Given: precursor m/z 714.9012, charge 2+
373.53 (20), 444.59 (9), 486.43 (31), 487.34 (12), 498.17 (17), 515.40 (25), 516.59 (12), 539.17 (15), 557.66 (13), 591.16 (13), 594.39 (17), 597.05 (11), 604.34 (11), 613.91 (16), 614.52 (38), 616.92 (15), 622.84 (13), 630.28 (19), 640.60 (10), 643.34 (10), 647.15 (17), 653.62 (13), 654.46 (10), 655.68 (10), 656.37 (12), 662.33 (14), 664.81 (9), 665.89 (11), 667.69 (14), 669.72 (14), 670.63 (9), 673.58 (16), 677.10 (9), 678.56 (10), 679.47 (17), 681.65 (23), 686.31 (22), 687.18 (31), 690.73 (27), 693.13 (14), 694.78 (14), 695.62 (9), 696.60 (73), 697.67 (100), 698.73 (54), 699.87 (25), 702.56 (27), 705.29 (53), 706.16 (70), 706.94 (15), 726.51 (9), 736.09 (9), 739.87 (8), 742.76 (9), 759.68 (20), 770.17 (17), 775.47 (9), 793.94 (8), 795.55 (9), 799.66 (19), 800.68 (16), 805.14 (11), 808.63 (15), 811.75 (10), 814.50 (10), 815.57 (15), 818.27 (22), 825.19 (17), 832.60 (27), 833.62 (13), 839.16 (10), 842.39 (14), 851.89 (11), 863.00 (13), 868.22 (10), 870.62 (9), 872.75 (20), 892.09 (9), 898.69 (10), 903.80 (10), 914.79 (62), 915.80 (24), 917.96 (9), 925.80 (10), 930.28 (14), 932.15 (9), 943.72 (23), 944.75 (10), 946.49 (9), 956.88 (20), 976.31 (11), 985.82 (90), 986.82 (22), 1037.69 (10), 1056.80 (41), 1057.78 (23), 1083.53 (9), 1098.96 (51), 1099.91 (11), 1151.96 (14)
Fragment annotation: y(3) +LLK (373.53); y(4) +I (486.43); y(5) +A (557.66); y(7) +EI (799.66); y(8) +D (914.79); y(9) +A (985.82); y(10) +L (1098.96); b(4) (444.59); b(5) +A (515.40); b(7) +DE (759.68); b(8) +I (872.75); b(9) +A (943.72); b(10) +I (1056.80); parent-H2O++ (706.16); y(4) M+1 (487.34); y(8) M+1 (915.80); b(9) M+1 (944.75); y(9) M+1 (986.82); b(10) M+1 (1057.78); y(10) M+1 (1099.91)
Proposed sequence: DSQLADEIAILLK 0.99
Molecular formula: C63H109N15O22; Calculated monoisotopic mass: 1427.7872 Da; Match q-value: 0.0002; Neutral mass: 1427.788 Da

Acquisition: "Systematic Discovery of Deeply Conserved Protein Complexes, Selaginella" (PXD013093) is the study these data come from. The sample was sourced from Selaginella moellendorffii. Experimental condition: run type: fraction series; material: green tissue; extract: native protein extract, size exclusion chromatography; fraction: SEC fraction 05. Enzyme: trypsin. MS used: Orbitrap Fusion Lumos. The fragment scans are low resolution (about ±0.5 m/z).